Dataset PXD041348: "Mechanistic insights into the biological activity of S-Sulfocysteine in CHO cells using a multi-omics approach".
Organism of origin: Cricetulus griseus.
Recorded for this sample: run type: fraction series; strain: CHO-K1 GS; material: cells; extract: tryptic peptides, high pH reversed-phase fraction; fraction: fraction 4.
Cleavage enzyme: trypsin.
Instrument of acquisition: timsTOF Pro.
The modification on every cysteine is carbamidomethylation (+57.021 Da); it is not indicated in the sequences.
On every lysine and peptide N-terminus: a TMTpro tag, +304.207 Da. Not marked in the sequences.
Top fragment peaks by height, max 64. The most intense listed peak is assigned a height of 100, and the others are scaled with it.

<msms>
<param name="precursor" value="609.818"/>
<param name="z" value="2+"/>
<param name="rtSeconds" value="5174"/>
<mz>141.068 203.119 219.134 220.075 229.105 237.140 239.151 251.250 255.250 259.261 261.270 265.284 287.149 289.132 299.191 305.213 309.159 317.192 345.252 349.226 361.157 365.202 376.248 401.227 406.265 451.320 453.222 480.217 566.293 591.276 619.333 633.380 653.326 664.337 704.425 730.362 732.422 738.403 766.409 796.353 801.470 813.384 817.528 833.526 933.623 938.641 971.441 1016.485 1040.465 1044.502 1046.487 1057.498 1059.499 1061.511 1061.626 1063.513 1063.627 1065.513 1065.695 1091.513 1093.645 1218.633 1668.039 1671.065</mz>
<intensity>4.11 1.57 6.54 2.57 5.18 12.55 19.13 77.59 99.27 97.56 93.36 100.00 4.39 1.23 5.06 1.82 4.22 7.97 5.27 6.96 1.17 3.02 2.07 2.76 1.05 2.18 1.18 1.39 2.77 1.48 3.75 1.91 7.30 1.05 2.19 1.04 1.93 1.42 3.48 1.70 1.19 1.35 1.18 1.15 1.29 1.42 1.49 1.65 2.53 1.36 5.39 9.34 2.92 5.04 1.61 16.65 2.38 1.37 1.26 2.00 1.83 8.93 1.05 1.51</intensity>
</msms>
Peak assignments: 289.132 -> y2-NH3, 305.213 -> cleaved tag, 406.265 -> b1, 453.222 -> y3, 566.293 -> b2, 653.326 -> b3, 766.409 -> b4, 796.353 -> y6-NH3, 813.384 -> y6, 1044.502 -> b6, 1218.633 -> parent
Rank 1: TCSLFMR
Estimated probability: 90%
PTMs: only the fixed ones
Molecular formula: C46[13C]7H88N12[15N]2O14S2
Share of listed intensity explained: 5%
Bonds covered: 5 of 6
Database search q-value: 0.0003